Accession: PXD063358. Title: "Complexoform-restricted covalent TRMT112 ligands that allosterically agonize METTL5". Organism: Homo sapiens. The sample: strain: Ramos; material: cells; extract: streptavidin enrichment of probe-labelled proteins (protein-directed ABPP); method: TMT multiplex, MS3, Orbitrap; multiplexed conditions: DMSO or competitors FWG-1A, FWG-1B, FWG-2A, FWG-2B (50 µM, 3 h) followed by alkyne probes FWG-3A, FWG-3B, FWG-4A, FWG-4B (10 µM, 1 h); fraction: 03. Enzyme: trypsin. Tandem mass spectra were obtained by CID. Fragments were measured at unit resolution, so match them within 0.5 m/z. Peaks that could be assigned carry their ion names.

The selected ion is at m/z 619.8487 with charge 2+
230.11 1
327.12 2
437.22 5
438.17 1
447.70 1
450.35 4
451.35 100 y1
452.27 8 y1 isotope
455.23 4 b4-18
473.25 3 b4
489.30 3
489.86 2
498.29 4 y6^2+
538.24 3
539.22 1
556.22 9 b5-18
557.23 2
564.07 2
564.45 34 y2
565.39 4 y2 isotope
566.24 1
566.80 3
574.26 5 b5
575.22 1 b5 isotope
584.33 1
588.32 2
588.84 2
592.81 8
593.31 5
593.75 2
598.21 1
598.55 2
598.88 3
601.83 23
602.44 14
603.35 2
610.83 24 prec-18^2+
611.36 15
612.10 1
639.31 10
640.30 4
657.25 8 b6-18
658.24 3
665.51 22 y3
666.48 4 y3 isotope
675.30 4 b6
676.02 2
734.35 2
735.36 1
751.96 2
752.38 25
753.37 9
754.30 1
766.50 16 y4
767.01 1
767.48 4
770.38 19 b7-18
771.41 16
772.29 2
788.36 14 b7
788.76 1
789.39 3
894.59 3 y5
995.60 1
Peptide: ENTQTTIK(+304.21)
Confidence in the match: 99%
Modifications: a TMTpro tag on K8; Calculated monoisotopic mass: 1237.6839 Da; Precursor error: -0.8 ppm; Cleavages seen: 6 of 7; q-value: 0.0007; Protein match: Heterogeneous nuclear ribonucleoprotein K (HNRNPK, P61978); Protein positions: 172-179; Taxon: Homo sapiens; Stretches of unproven order: E1-N2